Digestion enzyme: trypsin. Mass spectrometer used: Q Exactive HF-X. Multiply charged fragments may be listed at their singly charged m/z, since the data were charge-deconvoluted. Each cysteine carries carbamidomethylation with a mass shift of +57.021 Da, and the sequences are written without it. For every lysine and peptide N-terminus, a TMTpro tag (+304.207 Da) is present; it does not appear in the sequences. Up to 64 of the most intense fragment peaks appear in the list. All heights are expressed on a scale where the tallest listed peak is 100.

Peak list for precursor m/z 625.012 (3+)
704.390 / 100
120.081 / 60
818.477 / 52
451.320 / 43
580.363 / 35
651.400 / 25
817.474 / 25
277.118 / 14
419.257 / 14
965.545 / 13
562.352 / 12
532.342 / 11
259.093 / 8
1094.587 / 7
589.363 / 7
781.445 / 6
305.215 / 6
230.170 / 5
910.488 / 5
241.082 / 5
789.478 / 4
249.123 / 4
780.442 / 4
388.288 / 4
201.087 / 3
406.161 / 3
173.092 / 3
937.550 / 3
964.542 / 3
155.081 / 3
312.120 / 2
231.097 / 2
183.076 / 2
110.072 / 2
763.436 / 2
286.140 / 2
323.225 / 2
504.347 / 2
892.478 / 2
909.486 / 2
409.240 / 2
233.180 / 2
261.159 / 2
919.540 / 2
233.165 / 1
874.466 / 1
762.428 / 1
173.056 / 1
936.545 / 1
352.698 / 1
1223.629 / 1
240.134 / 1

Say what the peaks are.
451.320 is y1 +K, 580.363 is y2 +E, 651.400 is y3 +A, 780.442 is y4 +E, 909.486 is y5 +E, 419.257 is b1 +N, 532.342 is b2 +I, 589.363 is b3 +G, 704.390 is b4 +D, 817.474 is b5 +L, 964.542 is b6 +F, 562.352 is y2-H2O, 762.428 is y4-H2O, 504.347 is a2, 789.478 is a5, 936.545 is a6, 173.056 is int. GD, 173.092 is int. EA-CO, 183.076 is int. EA-H2O, 201.087 is int. EA, 231.097 is int. EE-CO, 233.165 is int. LF-CO, 241.082 is int. EE-H2O, 249.123 is int. FE-CO, 259.093 is int. EE, 261.159 is int. LF, 277.118 is int. FE, 286.140 is int. IGD, 406.161 is int. FEE, 120.081 is Imm-F, 305.215 is intact tag

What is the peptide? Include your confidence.
1. NIGDLFEEAEK	0.99

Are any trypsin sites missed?
Missed cleavages: none.

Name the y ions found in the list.
y1, y2, y3, y4 and y5.